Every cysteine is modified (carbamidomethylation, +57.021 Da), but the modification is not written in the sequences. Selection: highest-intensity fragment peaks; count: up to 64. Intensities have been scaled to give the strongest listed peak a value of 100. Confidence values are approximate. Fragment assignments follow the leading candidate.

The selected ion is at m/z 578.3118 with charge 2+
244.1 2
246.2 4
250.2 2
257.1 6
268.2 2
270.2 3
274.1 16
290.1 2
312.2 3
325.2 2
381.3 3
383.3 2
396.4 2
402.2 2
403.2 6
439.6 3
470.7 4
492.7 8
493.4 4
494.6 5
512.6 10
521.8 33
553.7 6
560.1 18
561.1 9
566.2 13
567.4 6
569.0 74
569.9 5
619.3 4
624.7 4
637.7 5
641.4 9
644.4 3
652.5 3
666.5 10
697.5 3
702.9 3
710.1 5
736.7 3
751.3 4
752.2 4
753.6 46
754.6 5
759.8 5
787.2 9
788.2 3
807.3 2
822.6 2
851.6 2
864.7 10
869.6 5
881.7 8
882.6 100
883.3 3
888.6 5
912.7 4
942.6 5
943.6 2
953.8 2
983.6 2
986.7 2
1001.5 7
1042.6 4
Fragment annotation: 268.2 y2; 381.3 y3; 494.6 y4; 666.5 y6; 753.6 y7; 882.6 y8; 1042.6 y9; 521.8 y9(2+); 274.1 b2; 403.2 b3; 888.6 b8; 1001.5 b9; 250.2 y2-18; 864.7 y8-18; 644.4 b6-18; 983.6 b9-18; 246.2 a2; 569.0 precursor-18(2+); 754.6 y7+i
First choice: LCESGDIIIK[+8.0142] [99%]
Modifications: a heavy SILAC label on K10 | Calculated monoisotopic mass: 1154.6097 Da | Intensity explained: 61% | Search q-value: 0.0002 | Species: Staphylococcus aureus | Observed mass: 1154.609 Da

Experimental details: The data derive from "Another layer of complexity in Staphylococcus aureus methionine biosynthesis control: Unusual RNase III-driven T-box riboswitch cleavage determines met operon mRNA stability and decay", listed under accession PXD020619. The sample is from Staphylococcus aureus subsp. aureus str. Newman. Sample conditions: strain: Newman; material: cells; medium: chemically defined medium without methionine; treatment: methionine addition after methionine deprivation; dose: 10 mM methionine. Proteins were subjected to digestion with trypsin. Fragment m/z values are accurate only to about 0.5.